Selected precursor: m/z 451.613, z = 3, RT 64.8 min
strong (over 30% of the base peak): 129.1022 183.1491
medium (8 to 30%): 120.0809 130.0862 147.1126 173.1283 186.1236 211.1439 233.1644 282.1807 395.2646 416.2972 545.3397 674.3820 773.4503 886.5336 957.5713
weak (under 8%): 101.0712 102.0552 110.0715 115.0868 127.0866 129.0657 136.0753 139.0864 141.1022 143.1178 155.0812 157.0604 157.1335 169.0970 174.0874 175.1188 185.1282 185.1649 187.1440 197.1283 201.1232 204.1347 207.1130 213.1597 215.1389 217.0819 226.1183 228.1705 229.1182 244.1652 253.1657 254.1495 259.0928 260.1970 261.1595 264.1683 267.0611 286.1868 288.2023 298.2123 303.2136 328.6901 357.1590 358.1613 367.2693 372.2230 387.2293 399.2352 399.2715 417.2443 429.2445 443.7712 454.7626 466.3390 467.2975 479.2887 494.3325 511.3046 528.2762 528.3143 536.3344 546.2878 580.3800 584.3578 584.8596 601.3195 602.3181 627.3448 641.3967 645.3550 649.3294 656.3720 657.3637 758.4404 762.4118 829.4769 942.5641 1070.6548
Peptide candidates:
- GKPLALVEEIRK (prob. 0.99)
Modifications: none | Calculated mass: 1351.8187 Da | Explained intensity: 56% | Bond coverage: 10 of 11 | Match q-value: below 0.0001 | Protein: Cancer-related nucleoside-triphosphatase homolog (Ntpcr, Q9CQA9) | Organism: Mus musculus | Measured neutral mass: 1351.817 Da
Matched peaks: 147.1126: y1 +K, 303.2136: y2 +R, 416.2972: y3 +I, 545.3397: y4 +E, 674.3820: y5 +E, 773.4503: y6 +V, 387.2293: y6^2, 886.5336: y7 +L, 443.7712: y7^2, 957.5713: y8 +A, 479.2887: y8^2, 1070.6548: y9 +L, 584.3578: y10^2 +P, 186.1236: b2 +GK, 467.2975: b5 +PLA, 580.3800: b6 +L, 129.1022: y1-H2O, 130.0862: y1-NH3, 286.1868: y2-NH3, 399.2715: y3-NH3, 528.3143: y4-NH3, 264.1683: y4-H2O^2, 656.3720: y5-H2O, 328.6901: y5-H2O^2, 169.0970: b2-NH3, 282.1807: b6-NH3^2, 298.2123: LAL internal, 358.1613: VEE internal, 395.2646: PLAL internal, 399.2352: EIR internal, 494.3325: PLALV internal, 528.2762: EEIR internal, 102.0552: Imm-E, 584.8596: y10^2+i

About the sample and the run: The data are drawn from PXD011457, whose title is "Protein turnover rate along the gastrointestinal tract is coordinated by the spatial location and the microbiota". The sample was obtained from Mus musculus. Sample details: fraction: SAX fraction pH 11. Digestion enzyme: trypsin. Ion dissociation was performed by HCD.